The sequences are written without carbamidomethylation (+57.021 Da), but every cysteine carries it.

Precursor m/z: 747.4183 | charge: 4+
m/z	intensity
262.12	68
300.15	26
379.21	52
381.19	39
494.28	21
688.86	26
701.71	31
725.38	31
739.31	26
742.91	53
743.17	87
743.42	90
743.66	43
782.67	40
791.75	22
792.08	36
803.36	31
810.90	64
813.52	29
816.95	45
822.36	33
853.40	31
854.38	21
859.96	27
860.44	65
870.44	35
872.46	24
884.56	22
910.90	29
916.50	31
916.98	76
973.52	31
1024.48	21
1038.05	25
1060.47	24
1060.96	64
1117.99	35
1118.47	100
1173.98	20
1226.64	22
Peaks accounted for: 701.71 b19(3+) | 725.38 b20(3+) | 742.91 precursor-H2O(4+) | 743.17 precursor-NH3(4+) | 743.42 precursor-NH3(4+) M+1 | 791.75 b23(3+) | 792.08 b23(3+) M+1 | 813.52 y9 | 816.95 y17(2+) | 859.96 b16-NH3(2+) | 870.44 b7 | 884.56 y10
Top candidate: TSERPLWIGSVKPNIGHTEAAAGIAGLIK
Match confidence: 0.60
Not ruled out: none in contention

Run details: This sample is of Myxococcus xanthus origin. The proteins underwent trypsin digestion. Mass spectrometer: Orbitrap Exploris 480. Fragmentation method: HCD.